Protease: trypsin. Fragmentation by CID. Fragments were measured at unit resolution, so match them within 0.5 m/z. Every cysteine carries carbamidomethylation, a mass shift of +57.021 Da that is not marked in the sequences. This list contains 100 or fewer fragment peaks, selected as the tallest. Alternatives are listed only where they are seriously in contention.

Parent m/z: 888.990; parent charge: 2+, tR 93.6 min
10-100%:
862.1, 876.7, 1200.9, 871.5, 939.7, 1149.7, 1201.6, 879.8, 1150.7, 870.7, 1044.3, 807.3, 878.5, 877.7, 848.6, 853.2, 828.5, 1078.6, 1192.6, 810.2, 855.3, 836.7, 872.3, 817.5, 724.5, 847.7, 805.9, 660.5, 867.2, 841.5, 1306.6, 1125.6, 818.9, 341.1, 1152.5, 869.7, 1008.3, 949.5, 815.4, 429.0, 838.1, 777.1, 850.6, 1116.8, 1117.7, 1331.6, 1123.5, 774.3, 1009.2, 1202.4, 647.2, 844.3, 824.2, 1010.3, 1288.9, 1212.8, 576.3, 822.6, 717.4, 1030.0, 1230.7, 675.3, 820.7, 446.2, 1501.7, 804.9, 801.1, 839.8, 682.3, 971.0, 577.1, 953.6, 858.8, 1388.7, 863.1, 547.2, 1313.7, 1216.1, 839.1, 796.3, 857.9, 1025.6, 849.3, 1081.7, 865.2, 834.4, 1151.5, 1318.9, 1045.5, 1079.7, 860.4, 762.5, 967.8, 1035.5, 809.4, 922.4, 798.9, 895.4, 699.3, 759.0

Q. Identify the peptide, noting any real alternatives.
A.
1) GSLLGSLAEAAFLTGLEK - 99%

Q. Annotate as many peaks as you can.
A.
1149.7	y11
879.8	precursor-H2O++
878.5	y8
828.5	b9
1078.6	y10
660.5	y6
949.5	y9
1230.7	b13
446.2	y4
547.2	y5
1313.7	b14-H2O
1079.7	y10 iso1
699.3	b8

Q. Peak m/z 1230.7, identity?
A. The identity of the m/z 1230.7 peak is b13: the first 13 residues (GSLLGSLAEAAFL), charge 1+.

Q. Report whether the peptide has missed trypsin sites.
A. No.

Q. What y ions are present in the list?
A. y4, y5, y6, y8, y9, y10 and y11.

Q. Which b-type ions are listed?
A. b8, b9 and b13.